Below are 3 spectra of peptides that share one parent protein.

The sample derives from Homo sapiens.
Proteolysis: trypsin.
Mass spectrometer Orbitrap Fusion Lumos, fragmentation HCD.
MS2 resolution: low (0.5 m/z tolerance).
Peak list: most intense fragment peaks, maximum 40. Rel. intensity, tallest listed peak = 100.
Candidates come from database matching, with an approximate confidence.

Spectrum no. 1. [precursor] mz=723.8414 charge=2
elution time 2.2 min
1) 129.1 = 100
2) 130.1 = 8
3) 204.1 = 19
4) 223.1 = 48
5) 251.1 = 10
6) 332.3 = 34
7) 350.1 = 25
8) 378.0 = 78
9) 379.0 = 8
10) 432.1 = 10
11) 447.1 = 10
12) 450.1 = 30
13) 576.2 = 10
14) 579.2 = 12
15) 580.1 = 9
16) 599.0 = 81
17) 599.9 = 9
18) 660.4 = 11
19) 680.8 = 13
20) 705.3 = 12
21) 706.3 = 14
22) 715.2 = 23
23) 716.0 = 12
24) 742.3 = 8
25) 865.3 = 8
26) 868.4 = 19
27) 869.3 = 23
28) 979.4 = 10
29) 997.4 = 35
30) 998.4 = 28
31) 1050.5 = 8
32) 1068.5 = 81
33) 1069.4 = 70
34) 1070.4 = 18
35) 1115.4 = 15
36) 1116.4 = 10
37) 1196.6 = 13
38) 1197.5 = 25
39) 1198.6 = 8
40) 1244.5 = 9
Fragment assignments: y2 204.1, y3 332.3, y4 447.1, y5 576.2, y6 705.3, y7 868.4, y8 997.4, y9 1068.5, y10 1196.6, y10++ 599.0, y11++ 680.8, b2 251.1, b4 450.1, b5 579.2, b6 742.3, b9 1115.4, y1-H2O 129.1, y8-H2O 979.4, y9-H2O 1050.5, b4-H2O 432.1, a2 223.1, p-H2O++ 715.2, y8 13C 998.4, b9 13C 1116.4
Sequence: SYKAEYEEDKGK
Confidence: near certain

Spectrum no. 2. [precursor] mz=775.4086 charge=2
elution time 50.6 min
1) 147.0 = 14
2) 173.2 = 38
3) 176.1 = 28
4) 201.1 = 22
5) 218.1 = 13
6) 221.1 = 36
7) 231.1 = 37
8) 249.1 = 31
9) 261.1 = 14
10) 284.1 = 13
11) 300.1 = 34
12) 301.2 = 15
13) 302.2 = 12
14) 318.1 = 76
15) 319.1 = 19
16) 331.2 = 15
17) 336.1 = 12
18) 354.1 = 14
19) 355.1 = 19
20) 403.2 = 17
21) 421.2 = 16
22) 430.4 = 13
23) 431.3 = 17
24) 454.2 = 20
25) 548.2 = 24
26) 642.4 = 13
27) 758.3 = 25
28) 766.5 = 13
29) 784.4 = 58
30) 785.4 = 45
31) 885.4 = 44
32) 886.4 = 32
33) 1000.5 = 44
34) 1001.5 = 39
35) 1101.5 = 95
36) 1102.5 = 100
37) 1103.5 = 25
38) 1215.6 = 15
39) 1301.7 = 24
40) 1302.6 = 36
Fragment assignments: y1 147.0, y2 218.1, y3 331.2, y4 430.4, y7 784.4, y8 885.4, y9 1000.5, y10 1101.5, y12 1301.7, b2 249.1, b3 336.1, y2-NH3 201.1, y12-H2O++ 642.4, b2-H2O 231.1, b3-H2O 318.1, b4-H2O 431.3, b10-H2O 1102.5, a2 221.1, a4 421.2, p-H2O++ 766.5, b10-H2O 13C 1103.5
Sequence: FTSITDTPEQVLAK
Confidence: near certain

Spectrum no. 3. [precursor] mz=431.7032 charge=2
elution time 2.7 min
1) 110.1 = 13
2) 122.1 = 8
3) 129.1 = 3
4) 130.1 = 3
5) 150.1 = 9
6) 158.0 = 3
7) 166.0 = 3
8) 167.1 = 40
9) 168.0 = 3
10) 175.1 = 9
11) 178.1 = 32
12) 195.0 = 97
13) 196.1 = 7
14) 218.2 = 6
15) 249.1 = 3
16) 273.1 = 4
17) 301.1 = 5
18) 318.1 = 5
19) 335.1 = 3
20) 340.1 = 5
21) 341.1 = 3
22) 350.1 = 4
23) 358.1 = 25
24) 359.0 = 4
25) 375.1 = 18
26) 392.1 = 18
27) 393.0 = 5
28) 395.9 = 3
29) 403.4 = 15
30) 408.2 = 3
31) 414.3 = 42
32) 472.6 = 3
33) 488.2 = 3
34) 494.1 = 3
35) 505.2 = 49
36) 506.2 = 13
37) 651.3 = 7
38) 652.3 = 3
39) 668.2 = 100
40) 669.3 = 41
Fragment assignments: y1 175.1, y2 335.1, y3 392.1, y4 505.2, y5 668.2, y6++ 403.4, b2 195.0, b3 358.1, y1-NH3 158.0, y2-NH3 318.1, y3-NH3 375.1, y4-NH3 488.2, y5-NH3 651.3, b3-H2O 340.1, a2 167.1, imm(H) 110.1, b3 13C 359.0, y3 13C 393.0, y4 13C 506.2, y5-NH3 13C 652.3, y5 13C 669.3
Sequence: GHYIGC(cam)R
Confidence: near certain

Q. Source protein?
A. Nebulin (NEB, P20929).